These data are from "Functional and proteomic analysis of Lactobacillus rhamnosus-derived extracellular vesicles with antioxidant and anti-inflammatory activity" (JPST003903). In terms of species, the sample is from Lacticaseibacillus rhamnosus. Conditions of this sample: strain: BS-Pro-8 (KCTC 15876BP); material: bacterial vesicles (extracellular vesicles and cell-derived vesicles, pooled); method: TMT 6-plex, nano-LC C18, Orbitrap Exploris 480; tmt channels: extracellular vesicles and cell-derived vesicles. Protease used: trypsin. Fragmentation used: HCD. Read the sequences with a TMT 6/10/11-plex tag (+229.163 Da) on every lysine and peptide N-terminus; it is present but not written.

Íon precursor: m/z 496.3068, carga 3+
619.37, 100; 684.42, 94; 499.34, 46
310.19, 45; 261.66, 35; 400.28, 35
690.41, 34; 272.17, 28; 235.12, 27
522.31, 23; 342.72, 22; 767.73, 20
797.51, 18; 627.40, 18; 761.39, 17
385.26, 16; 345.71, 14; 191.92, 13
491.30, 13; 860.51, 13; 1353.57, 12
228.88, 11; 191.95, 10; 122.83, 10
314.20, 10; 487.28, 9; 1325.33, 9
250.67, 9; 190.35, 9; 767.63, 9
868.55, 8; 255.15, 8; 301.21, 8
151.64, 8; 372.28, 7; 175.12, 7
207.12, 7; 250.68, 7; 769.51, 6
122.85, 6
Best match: AVVQGIAPHIPR, probability 99%
Modifications: only the fixed ones | Formula: C65[13C]4H116N19[15N]O16 | Calculated mass: 1485.8983 Da | Share of listed intensity explained: 75% | Organism: Lacticaseibacillus rhamnosus
Explained peaks: 175.12 y1, 207.12 internal-PH-CO, 235.12 internal-PH, 255.15 y2-NH3, 261.66 y4 2+, 272.17 y2, 301.21 b1, 310.19 y5 2+, 345.71 y6 2+, 372.28 a2, 385.26 y3, 400.28 b2, 499.34 b3, 522.31 y4, 619.37 y5, 627.40 b4, 684.42 b5, 690.41 y6, 769.51 a6, 797.51 b6, 860.51 y8, 868.55 b7